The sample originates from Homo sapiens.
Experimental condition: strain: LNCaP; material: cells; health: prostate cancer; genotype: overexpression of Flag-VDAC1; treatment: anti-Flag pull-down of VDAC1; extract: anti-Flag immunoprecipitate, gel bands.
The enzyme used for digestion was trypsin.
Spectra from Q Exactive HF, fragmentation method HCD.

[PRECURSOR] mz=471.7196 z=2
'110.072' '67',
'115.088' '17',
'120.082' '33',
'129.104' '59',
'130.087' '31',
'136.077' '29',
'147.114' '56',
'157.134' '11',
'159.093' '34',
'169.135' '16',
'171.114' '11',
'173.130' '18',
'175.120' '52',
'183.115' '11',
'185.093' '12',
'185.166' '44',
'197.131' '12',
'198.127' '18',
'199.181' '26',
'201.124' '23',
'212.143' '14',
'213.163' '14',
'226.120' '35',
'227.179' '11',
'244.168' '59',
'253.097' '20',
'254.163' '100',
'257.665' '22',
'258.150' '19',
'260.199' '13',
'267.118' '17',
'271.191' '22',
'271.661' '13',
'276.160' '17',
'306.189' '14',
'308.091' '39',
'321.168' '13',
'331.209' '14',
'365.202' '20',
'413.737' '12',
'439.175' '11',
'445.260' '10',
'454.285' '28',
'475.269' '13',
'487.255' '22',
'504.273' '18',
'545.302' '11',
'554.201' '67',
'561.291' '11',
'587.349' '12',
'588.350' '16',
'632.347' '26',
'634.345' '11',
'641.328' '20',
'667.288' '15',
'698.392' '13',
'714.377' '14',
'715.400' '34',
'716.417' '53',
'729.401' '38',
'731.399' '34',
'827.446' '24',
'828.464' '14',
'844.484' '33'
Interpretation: [+27.9949]-SWHDIEK (70%); else S[+27.9949]WHDIEK (15%)
Too few site-determining ions to place the modification firmly.
Species: Homo sapiens
Annotated peaks under the best match: y1 147.114, y2 276.160, y4 504.273, y5 641.328, y5²⁺ 321.168, b3 439.175, b4 554.201, b5 667.288, y1-H2O 129.104, y1-NH3 130.087, y2-H2O 258.150, imm H 110.072, imm W 159.093